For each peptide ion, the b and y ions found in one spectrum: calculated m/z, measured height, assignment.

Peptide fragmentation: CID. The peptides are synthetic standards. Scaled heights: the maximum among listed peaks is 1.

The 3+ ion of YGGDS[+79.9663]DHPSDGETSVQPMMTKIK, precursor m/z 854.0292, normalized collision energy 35
m=1712.607 i=0.080 (b16)
m=1584.549 i=0.120 (b15)
m=1485.480 i=0.020 (b14)
m=1398.448 i=0.020 (b13)
m=1392.723 i=0.030 (y12)
m=1297.401 i=0.240 (b12)
m=1263.680 i=0.100 (y11)
m=1207.487 i=0.110 (b22^2+)
m=1199.009 i=0.230 (y22^2+)
m=1170.498 i=0.190 (y21^2+)
m=1168.358 i=0.110 (b11)
m=1162.632 i=0.240 (y10)
m=1150.945 i=0.110 (b21^2+)
m=1141.987 i=0.010 (y20^2+)
m=1111.336 i=0.400 (b10)
m=1086.898 i=0.020 (b20^2+)
m=1084.474 i=0.100 (y19^2+)
m=1075.600 i=0.310 (y9)
m=1036.374 i=0.170 (b19^2+)
m=1000.974 i=0.190 (y18^2+)
m=996.310 i=0.120 (b9)
m=976.532 i=0.810 (y8)
m=970.854 i=0.020 (b18^2+)
m=943.461 i=0.650 (y17^2+)
m=909.277 i=0.020 (b8)
m=905.334 i=0.040 (b17^2+)
m=874.932 i=1.000 (y16^2+)
m=856.807 i=0.020 (b16^2+)
m=848.473 i=0.060 (y7)
m=826.405 i=0.410 (y15^2+)
m=812.225 i=0.630 (b7)
m=792.778 i=0.130 (b15^2+)
m=782.889 i=0.160 (y14^2+)
m=751.420 i=0.290 (y6)
m=743.244 i=0.140 (b14^2+)
m=725.376 i=0.800 (y13^2+)
m=699.728 i=0.090 (b13^2+)
m=696.865 i=0.240 (y12^2+)
m=675.166 i=0.210 (b6)
m=649.204 i=0.190 (b12^2+)
m=632.344 i=0.340 (y11^2+)
m=620.380 i=0.250 (y5)
m=584.683 i=0.090 (b11^2+)
m=581.820 i=0.270 (y10^2+)
m=560.139 i=0.150 (b5)
m=556.172 i=0.080 (b10^2+)
m=538.304 i=0.250 (y9^2+)
m=498.658 i=0.040 (b9^2+)
m=489.340 i=0.260 (y4)
m=488.770 i=0.050 (y8^2+)
m=455.142 i=0.040 (b8^2+)
m=424.740 i=0.290 (y7^2+)
m=393.140 i=0.080 (b4)
m=388.292 i=0.090 (y3)
m=260.197 i=0.030 (y2)

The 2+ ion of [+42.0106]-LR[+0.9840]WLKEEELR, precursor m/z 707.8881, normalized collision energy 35
m=1127.573 i=0.250 (b8)
m=1102.589 i=1.000 (y8)
m=998.531 i=0.060 (b7)
m=916.510 i=0.430 (y7)
m=869.488 i=0.090 (b6)
m=803.426 i=0.440 (y6)
m=740.445 i=0.010 (b5)
m=675.331 i=0.400 (y5)
m=630.341 i=0.140 (y9^2+)
m=612.350 i=0.180 (b4)
m=564.290 i=0.030 (b8^2+)
m=551.798 i=0.760 (y8^2+)
m=546.288 i=0.190 (y4)
m=499.769 i=0.020 (b7^2+)
m=499.266 i=0.150 (b3)
m=417.246 i=0.110 (y3)
m=402.217 i=0.040 (y6^2+)
m=313.187 i=0.120 (b2)
m=288.203 i=0.360 (y2)

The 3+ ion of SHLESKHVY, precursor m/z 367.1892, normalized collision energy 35
m=682.352 i=0.030 (b6)
m=633.336 i=0.030 (y5)
m=506.764 i=0.050 (y8^2+)
m=467.225 i=0.330 (b4)
m=459.743 i=0.440 (b8^2+)
m=438.235 i=0.290 (y7^2+)
m=418.208 i=0.020 (y3)
m=410.209 i=0.180 (b7^2+)
m=338.182 i=0.240 (b3)
m=317.171 i=1.000 (y5^2+)
m=281.150 i=0.130 (y2)
m=225.098 i=0.260 (b2)
m=182.081 i=0.260 (y1)

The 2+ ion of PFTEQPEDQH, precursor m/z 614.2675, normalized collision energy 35
m=1130.475 i=0.060 (y9)
m=1072.458 i=0.120 (b9)
m=983.406 i=0.500 (y8)
m=944.400 i=0.390 (b8)
m=882.359 i=0.150 (y7)
m=829.373 i=0.050 (b7)
m=753.316 i=0.080 (y6)
m=700.330 i=0.050 (b6)
m=625.258 i=1.000 (y5)
m=603.277 i=0.510 (b5)
m=565.741 i=0.050 (y9^2+)
m=528.205 i=0.110 (y4)
m=492.207 i=0.100 (y8^2+)
m=475.219 i=0.220 (b4)
m=399.162 i=0.110 (y3)
m=377.162 i=0.010 (y6^2+)
m=346.176 i=0.120 (b3)
m=284.135 i=0.090 (y2)
m=245.128 i=0.240 (b2)

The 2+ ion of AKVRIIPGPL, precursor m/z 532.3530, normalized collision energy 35
m=864.567 i=0.070 (y8)
m=835.551 i=0.130 (b8)
m=778.530 i=0.030 (b7)
m=765.498 i=0.020 (y7)
m=681.477 i=1.000 (b6)
m=568.393 i=0.030 (b5)
m=496.834 i=0.010 (y9^2+)
m=496.313 i=0.040 (y5)
m=466.806 i=0.110 (b9^2+)
m=455.309 i=0.020 (b4)
m=418.279 i=0.020 (b8^2+)
m=389.769 i=0.020 (b7^2+)
m=383.229 i=0.680 (y4)
m=286.176 i=0.040 (y3)
m=229.155 i=0.200 (y2)
m=200.139 i=0.010 (b2)

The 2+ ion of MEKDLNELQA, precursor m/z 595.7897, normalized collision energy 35
m=1059.532 i=0.030 (y9)
m=973.466 i=0.380 (b8)
m=930.489 i=0.140 (y8)
m=860.382 i=0.180 (b7)
m=802.394 i=0.090 (y7)
m=731.339 i=0.140 (b6)
m=687.367 i=0.050 (y6)
m=617.296 i=0.170 (b5)
m=574.283 i=0.210 (y5)
m=551.266 i=1.000 (b9^2+)
m=530.269 i=0.070 (y9^2+)
m=504.212 i=0.040 (b4)
m=487.237 i=0.160 (b8^2+)
m=460.240 i=0.060 (y4)
m=430.695 i=0.040 (b7^2+)
m=389.185 i=0.050 (b3)
m=331.198 i=0.080 (y3)
m=261.090 i=0.060 (b2)
m=218.114 i=0.090 (y2)